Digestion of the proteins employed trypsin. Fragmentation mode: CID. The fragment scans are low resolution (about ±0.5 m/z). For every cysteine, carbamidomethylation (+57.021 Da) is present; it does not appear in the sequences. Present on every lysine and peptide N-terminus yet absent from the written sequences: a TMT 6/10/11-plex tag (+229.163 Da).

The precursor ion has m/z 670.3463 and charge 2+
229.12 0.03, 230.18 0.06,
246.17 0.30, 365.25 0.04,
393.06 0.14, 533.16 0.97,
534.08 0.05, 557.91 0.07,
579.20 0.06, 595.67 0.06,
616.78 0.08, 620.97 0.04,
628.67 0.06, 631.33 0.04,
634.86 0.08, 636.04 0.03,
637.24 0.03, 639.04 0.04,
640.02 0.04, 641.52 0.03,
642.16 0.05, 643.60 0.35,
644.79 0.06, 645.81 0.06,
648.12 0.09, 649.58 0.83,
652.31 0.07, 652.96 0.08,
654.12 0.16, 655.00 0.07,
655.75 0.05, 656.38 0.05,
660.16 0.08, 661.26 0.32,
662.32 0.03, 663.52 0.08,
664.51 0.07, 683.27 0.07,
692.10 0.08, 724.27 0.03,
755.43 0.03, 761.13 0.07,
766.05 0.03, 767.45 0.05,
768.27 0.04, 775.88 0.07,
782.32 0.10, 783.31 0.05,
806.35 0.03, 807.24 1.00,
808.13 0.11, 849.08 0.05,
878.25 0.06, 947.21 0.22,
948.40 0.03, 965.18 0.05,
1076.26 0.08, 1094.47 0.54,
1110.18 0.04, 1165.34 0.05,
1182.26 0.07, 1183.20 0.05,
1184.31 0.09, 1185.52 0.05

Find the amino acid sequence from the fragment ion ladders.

The neutral mass calculated from the precursor m/z 670.3463 and charge 2+ is 1338.678 Da.

y series, reading in from the C-terminus, initial value water plus a proton (19.018):
y2 246.17: +227.15 = a gap that fits A + R, or L/I + N, or Q + V (order open)
y 533.16: +286.99 = a gap that fits M + R, or T + W (order open)
y 648.12: +114.96 = D
y 761.13: +113.01 = L/I
y 947.21: +186.08 = W
Delta mass, final y ion to intact peptide (MH+): 392.48 = Y with the terminal +229.16

b series, read from the N-terminus, beginning at a proton (1.007):
b1 393.06: +392.05 = Y with the terminal +229.16
b2 579.20: +186.14 = W
b3 692.10: +112.90 = L/I
b4 807.24: +115.14 = D
b5 878.25: +71.01 = A
b7 1094.47: +216.22 = a gap that fits D + T, or E + S (order open)
b8 1165.34: +70.87 = A
Remainder from the last b ion to MH+ minus water: 156.33 = R

Sequence with mass gaps: YWLDA{216.22}AR. Leu and Ile weigh the same, so both are written L.

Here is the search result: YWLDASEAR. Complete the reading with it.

- SE: calculated 216.075, observed 216.22
Whole peptide: calculated 1338.677 Da, measured 1338.678.

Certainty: near certain, 99%
Marked peaks: y2 +AR = 246.17; y5 +ASE = 533.16; y6 +D = 648.12; y7 +L = 761.13; y8 +W = 947.21; b1 +Y = 393.06; b2 +W = 579.20; b3 +L = 692.10; b4 +D = 807.24; b5 +A = 878.25; b7 +SE = 1094.47; b8 +A = 1165.34; b7-H2O = 1076.26; parent-H2O++ = 661.26; y5 isotope = 534.08; b4 isotope = 808.13; y8 isotope = 948.40